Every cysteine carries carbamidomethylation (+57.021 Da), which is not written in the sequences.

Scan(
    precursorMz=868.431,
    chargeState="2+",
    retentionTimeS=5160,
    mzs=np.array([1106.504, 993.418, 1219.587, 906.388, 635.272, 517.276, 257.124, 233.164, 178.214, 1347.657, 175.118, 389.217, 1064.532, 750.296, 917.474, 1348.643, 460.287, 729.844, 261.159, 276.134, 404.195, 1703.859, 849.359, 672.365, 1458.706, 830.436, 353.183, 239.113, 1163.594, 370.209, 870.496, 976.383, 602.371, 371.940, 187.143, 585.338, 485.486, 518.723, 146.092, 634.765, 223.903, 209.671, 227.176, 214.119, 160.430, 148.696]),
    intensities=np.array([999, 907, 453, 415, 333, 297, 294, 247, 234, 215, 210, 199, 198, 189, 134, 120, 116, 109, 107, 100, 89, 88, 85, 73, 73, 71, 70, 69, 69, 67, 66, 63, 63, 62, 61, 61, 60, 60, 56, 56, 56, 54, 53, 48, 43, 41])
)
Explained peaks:
| m/z | ion |
|---|---|
| 175.12 | y1 +R |
| 635.27 | y4 +YCH |
| 750.30 | y5 +D |
| 849.36 | y6 +V |
| 906.39 | y7 +G |
| 993.42 | y8 +S |
| 1106.50 | y9 +L |
| 1219.59 | y10 +I |
| 1347.66 | y11 +Q |
| 261.16 | b2 +LF |
| 389.22 | b3 +Q |
| 517.28 | b4 +Q |
| 729.84 | y12-NH3²⁺ |
| 233.16 | a2 |
| 227.18 | int IL |
| 257.12 | int QQ |
| 276.13 | int FQ |
| 370.21 | int QQI |
| 404.20 | int FQQ |
Top candidate: LFQQILSGVDYCHR - 0.99
Mods: only the fixed ones | Molecular formula: C77H118N22O22S | Monoisotopic mass: 1734.8512 Da | Share of listed intensity explained: 71% | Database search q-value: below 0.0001 | Protein: 5'-AMP-activated protein kinase catalytic subunit alpha-1 (PRKAA1, Q13131) | Position in protein: 130-143 | Organism: Homo sapiens | Order not fixed by the main ion series: L1-F2, Y11-H13
Likely co-fragmented peptide: KVTSVVFHPSQDLVFSASPDATIR (3+), giving y4 460.29, y6 672.37, y8 830.44, y10 1064.53, y16 1703.86

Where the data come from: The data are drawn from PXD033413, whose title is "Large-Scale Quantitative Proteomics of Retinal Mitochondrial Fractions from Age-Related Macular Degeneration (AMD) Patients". In terms of species, the sample is from Homo sapiens. The protease here was trypsin. Tandem mass spectra were obtained on Orbitrap Fusion Lumos.